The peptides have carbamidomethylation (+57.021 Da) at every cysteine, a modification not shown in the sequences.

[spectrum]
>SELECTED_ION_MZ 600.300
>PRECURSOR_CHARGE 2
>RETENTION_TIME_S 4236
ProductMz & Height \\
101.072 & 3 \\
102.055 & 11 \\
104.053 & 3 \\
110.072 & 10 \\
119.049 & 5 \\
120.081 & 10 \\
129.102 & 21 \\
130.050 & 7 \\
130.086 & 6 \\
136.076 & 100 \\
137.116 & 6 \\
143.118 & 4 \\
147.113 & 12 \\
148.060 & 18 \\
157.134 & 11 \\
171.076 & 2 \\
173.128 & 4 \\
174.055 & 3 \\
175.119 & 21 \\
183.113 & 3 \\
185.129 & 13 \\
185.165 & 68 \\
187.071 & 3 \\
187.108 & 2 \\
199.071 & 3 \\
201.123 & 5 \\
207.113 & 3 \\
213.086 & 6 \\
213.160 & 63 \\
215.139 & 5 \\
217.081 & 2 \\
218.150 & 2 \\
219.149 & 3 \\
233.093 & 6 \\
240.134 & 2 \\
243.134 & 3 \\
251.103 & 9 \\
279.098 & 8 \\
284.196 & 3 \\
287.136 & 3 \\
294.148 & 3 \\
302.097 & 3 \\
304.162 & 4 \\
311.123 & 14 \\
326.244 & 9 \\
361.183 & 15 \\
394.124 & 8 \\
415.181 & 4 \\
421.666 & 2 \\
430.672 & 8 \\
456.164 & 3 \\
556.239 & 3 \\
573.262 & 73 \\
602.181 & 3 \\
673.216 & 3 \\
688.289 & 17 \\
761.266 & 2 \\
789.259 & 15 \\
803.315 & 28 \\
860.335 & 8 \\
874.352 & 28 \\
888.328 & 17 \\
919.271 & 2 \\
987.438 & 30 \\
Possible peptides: {"IVLAN(deam)DPDADR": "secure"}
Modifications: deamidation on N5
Chemical formula: C50H82N14O20
Calculated mass: 1198.5830 Da
Intensity explained: 52%
Bond coverage: 7 of 10
Protein match: Phosphopentomutase (PGM2, Q96G03)
Neutral mass: 1198.585 Da
Stretches of unproven order: I1-V2, P7-D8, A9-D10
Peaks accounted for:
- y1 +R, 175.119
- y3 +AD, 361.183
- y5 +PD, 573.262
- y5²⁺, 287.136
- y6 +D, 688.289
- y7 +N(deam), 803.315
- y8 +A, 874.352
- y9 +L, 987.438
- b2 +IV, 213.160
- b3 +L, 326.244
- y5-NH3, 556.239
- a2, 185.165
- int LA-CO, 157.134
- int LA, 185.129
- int AN(deam), 187.071
- int DP, 213.086
- int VLA, 284.196
- int AN(deam)D, 302.097
- int LAN(deam)D, 415.181

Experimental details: The sample derives from Homo sapiens. Recorded for this sample: material: prostate tissue, FFPE radical prostatectomy; method: Super-SILAC spike-in standard, Q Exactive; extract: whole cell protein extract, FASP digest, SAX fractionation. The digesting enzyme was trypsin. Method used for fragmentation: HCD.